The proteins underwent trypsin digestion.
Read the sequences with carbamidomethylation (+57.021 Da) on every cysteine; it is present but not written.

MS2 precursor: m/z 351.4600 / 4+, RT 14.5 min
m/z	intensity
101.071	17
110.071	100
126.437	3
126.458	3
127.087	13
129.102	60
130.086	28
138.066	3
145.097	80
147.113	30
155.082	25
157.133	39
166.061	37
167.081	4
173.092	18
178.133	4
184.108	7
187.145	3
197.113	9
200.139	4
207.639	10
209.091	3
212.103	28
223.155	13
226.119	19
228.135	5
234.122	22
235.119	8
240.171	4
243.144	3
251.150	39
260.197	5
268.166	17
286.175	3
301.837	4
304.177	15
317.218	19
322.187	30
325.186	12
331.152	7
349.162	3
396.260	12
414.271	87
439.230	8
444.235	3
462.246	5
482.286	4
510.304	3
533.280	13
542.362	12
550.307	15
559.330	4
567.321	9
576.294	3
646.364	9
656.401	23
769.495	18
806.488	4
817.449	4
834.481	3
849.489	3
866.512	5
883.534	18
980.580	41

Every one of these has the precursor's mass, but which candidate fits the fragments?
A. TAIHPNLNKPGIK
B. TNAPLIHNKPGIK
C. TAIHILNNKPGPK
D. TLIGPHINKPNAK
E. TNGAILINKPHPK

The answer is TAIHPNLNKPGIK, option A. b and y ions matched: 13 for A, 7 for B, 5 for C, 1 for D and 1 for E.

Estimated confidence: 99%
Labelled peaks: 110.071 is H immonium | 414.271 is y4 | 145.097 is a2 | 129.102 is y1-H2O | 980.580 is y9 | 251.150 is int. IH | 322.187 is int. AIH | 147.113 is y1 | 212.103 is int. PN | 130.086 is y1-NH3 | 155.082 is b2-H2O | 656.401 is y6 | 317.218 is y3 | 769.495 is y7 | 173.092 is b2 | 883.534 is y8 | 268.166 is b3-H2O | 223.155 is int. IH-CO | 396.260 is y4-H2O | 325.186 is int. PNL | 542.362 is y5 | 207.639 is y4^2 | 567.321 is int. PNLNK | 439.230 is int. PNLN | 235.119 is int. HP | 184.108 is int. PN-CO | 866.512 is y8-NH3 | 462.246 is int. IHPN | 260.197 is y2 | 228.135 is int. NL | 482.286 is y9-NH3^2 | 559.330 is y10^2 | 200.139 is int. NL-CO | 349.162 is int. HPN | 286.175 is b3 | 243.144 is int. NK